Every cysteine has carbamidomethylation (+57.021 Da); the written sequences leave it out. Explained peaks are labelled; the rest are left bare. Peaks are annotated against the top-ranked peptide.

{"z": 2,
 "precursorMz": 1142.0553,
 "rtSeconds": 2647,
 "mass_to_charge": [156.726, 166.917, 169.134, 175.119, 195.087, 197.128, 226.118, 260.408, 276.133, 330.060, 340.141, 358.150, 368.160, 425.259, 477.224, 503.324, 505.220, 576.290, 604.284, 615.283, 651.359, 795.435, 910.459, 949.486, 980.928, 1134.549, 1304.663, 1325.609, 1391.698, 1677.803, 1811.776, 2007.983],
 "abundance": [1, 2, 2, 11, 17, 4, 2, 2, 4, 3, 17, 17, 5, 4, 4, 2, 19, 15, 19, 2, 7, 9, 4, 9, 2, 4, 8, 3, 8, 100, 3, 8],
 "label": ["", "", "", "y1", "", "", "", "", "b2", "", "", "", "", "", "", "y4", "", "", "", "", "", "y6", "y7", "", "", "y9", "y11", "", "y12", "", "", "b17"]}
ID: FQPVYEQSGLSHDYEKVTR (very strong, 99%)
Precursor error: -0.3 ppm; Explained intensity: 18%; Cleavages seen: 9 of 18; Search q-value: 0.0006; Observed mass: 2282.096 Da; Order not fixed by the main ion series: F1-Q2, P3-Q7, G9-L10, S11-H12, Y14-E15, K16-V17
Apparently also in the isolation window: HGYFVPQQFNNPSNPEIHR (2+, m/z 1141.05): b2 195.09, b3 358.15, y3 425.26, b4 505.22, b5 604.28, y5 651.36, y8 949.49, y14 1677.80

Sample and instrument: Proteomics-type runs of Bacillus samples. The sample: organism: Bacillus sp. Protease: trypsin.